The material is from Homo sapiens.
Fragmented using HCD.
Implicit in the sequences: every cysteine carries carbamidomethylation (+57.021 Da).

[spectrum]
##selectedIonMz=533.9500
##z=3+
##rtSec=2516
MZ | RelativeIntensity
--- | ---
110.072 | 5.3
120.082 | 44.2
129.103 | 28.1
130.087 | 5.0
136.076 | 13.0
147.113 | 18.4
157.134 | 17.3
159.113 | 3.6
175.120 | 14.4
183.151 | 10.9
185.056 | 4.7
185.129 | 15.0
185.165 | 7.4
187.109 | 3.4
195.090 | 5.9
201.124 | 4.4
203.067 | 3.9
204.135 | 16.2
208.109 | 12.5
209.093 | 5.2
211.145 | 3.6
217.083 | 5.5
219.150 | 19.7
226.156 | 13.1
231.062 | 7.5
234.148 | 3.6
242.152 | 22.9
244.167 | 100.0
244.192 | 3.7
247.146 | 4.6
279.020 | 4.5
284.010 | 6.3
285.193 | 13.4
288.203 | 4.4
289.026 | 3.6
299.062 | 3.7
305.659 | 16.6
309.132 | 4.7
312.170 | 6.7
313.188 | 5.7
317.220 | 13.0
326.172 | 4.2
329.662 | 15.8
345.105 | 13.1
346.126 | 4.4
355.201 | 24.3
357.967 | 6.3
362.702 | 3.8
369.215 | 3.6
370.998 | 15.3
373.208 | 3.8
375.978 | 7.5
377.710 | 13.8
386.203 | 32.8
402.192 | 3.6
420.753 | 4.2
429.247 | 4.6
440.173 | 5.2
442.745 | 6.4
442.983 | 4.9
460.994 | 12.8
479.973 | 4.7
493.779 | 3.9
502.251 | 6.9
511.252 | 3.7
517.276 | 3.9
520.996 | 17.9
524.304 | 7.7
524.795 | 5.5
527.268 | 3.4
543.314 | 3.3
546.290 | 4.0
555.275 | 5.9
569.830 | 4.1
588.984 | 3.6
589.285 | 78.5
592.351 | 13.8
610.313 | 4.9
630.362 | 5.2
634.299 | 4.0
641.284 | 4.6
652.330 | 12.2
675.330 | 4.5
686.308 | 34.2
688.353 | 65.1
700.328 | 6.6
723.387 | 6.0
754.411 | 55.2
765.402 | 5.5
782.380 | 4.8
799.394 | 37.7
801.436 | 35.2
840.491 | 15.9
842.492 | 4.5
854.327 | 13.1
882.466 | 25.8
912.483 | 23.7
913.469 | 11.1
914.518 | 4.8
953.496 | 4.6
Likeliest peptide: FVGHNMLLVSEEPK
Estimated confidence: high
Modified residues: none
Explained intensity: 47%
Protein match: Large ribosomal subunit protein uL10m (MRPL10, Q7Z7H8)
Protein's organism: Homo sapiens
Measured neutral mass: 1598.828 Da
Order taken from the database: F1-V2, G3-N5
Fragment ions:
imm(H): 110.07
imm(F): 120.08
y1-H2O: 129.10
y1-NH3: 130.09
y1: 147.11
y3++: 187.11
GH internal: 195.09
SE internal: 217.08
a2: 219.15
y2-H2O: 226.16
y2: 244.17
b2: 247.15
GHN internal: 309.13
SEE internal: 346.13
y3-H2O: 355.20
y3: 373.21
GHNM internal: 440.17
y4: 502.25
b5: 555.28
y5: 589.29
b6: 686.31
y6: 688.35
b7-NH3: 782.38
b7: 799.39
y7: 801.44
b8: 912.48
y8: 914.52